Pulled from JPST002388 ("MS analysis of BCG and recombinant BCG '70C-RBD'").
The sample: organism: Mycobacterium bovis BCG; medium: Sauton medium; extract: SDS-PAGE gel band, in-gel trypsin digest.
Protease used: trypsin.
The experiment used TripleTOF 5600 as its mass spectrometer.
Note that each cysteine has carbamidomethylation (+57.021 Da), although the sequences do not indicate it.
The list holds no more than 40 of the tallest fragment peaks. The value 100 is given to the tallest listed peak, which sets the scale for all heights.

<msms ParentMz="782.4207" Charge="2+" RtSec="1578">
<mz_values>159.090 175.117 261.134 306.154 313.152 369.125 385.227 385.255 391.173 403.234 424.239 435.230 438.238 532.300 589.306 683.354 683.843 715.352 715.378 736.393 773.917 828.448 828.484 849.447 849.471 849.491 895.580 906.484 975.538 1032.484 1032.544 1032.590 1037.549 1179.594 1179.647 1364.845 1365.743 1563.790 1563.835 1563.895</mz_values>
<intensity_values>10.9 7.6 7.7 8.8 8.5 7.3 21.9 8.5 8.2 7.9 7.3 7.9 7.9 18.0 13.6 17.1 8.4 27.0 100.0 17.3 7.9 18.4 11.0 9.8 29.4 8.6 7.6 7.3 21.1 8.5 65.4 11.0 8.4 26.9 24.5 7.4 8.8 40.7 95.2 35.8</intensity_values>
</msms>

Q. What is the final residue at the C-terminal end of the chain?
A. It is arginine (R).

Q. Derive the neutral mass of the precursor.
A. Applying (m/z − 1.00728) × 2 yields 1562.827 Da.

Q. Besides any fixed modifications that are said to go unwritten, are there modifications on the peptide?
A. No reportable modification.

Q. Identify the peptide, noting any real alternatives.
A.
- VVWFGFIPQSIDR | very strong, 99%

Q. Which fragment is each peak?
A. {"715.38": "y(6)", "1563.84": "p", "1032.54": "y(9)", "849.47": "b(7)", "1179.59": "y(10)", "385.23": "b(3)", "975.54": "y(8)", "828.45": "y(7)", "532.30": "b(4)", "736.39": "b(6)", "683.35": "y(11)^2+", "589.31": "b(5)", "159.09": "Imm-W", "313.15": "internal PQS", "403.23": "y(3)", "773.92": "p-NH3^2+", "175.12": "y(1)"}

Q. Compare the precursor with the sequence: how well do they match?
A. Using the theoretical m/z of 782.4196, one obtains an error of +1.5 ppm.

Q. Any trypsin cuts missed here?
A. Count: 0.